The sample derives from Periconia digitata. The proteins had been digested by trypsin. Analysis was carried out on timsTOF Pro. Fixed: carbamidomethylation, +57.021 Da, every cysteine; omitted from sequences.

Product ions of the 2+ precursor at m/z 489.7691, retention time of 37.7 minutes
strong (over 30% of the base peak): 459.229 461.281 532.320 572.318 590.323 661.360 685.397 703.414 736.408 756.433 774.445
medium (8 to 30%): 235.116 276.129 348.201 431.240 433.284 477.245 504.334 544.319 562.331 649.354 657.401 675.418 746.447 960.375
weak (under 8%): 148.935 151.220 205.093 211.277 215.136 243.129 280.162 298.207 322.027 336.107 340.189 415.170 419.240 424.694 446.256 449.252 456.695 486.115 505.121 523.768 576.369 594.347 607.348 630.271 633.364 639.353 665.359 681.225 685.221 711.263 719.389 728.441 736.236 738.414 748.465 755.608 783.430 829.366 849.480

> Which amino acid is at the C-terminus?
Tryptophan [W].

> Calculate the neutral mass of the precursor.
The m/z less the proton mass (1.00728), all multiplied by 2, is 977.524 Da.

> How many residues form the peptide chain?
Peptide length = 8 residues.

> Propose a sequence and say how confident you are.
ELPHLLAW - 99%

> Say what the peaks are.
  205.093 y1
  215.136 a2
  235.116 internal PH
  243.129 b2
  276.129 y2
  340.189 b3
  348.201 internal LPH
  459.229 b4-H2O
  461.281 internal LPHL
  477.245 b4
  532.320 internal PHLLA
  562.331 a5
  572.318 b5-H2O
  590.323 b5
  639.353 y5
  675.418 a6
  685.397 b6-H2O
  703.414 b6
  736.408 y6
  746.447 a7
  756.433 b7-H2O
  774.445 b7
  849.480 y7

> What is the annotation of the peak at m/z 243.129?
You are looking at b2 at m/z 243.129, which corresponds to the first 2 residues (EL), charge 1+.